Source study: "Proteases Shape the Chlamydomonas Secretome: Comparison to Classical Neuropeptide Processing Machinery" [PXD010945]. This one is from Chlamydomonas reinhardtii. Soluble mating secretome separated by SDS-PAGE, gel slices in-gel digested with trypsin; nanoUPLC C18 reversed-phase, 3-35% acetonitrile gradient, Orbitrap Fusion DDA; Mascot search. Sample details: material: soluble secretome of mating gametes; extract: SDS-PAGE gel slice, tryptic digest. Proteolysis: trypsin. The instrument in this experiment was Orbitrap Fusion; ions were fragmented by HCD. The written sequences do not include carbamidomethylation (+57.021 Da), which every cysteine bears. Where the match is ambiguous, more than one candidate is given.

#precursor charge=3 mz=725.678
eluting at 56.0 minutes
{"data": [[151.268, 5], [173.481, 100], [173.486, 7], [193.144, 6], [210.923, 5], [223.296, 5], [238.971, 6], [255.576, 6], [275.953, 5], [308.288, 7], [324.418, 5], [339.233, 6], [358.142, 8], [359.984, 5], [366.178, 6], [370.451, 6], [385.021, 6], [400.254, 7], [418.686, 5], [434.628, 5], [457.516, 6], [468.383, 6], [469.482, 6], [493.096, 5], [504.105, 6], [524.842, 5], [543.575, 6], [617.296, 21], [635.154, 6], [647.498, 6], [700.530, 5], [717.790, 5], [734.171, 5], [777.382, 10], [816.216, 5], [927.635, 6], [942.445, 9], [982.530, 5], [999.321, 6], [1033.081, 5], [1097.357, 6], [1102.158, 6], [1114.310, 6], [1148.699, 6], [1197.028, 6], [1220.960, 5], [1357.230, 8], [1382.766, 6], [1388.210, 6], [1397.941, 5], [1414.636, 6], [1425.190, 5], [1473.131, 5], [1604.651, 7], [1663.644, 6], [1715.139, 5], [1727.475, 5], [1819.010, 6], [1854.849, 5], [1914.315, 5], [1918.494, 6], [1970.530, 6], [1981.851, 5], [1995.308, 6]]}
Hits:
#1 AFHTAQQSAPMEVETM[+15.9949]PGVK (55%)
Identified fragments: y11^2+ 617.296; y7 777.382; b9 942.445; y4 400.254; b17-H2O 1854.849